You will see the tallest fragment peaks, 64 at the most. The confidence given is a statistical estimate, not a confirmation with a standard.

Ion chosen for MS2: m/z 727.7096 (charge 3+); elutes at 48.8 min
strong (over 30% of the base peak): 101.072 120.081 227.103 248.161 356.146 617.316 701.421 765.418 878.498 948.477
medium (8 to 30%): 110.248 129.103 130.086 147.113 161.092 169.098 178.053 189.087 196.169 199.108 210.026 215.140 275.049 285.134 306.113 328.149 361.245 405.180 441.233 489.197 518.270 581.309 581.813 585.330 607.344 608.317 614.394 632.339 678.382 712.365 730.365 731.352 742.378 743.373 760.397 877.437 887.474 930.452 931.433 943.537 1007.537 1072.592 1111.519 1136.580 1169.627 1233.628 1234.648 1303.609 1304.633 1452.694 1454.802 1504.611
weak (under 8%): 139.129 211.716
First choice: TSQGDKIFAPEEISAM(ox)VLTK [secure, 99%]
PTMs: oxidation on M16
Elemental formula: C95H157N23O33S
Calculated monoisotopic mass: 2180.1035 Da
Observed mass: 2180.107 Da
Interpreted peaks: {"101.072": "Imm-Q", "120.081": "Imm-F", "129.103": "y1-H2O+", "130.086": "y1-NH3+", "147.113": "y1+", "161.092": "a2+", "169.098": "int(AP)", "189.087": "b2+", "199.108": "int(PE-CO)", "215.140": "int(LT)", "227.103": "int(PE)", "248.161": "y2+", "306.113": "int(SAM(ox))", "356.146": "int(PEE)", "361.245": "y3+", "405.180": "int(SAM(ox)V)", "489.197": "b5+", "607.344": "y5+", "608.317": "y11-H2O++", "617.316": "y11++", "678.382": "y6+", "701.421": "y7-CH4SO+", "712.365": "b7-H2O+", "730.365": "b7+", "743.373": "b14-H2O++", "765.418": "y7+", "877.437": "b8+", "878.498": "y8+", "930.452": "b9-H2O+", "931.433": "b9-NH3+", "943.537": "y9-CH4SO+", "948.477": "b9+", "1007.537": "y9+", "1136.580": "y10+", "1233.628": "y11+", "1303.609": "b12+"}

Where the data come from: Digested with trypsin. Note that the data were acquired on Q Exactive with HCD fragmentation.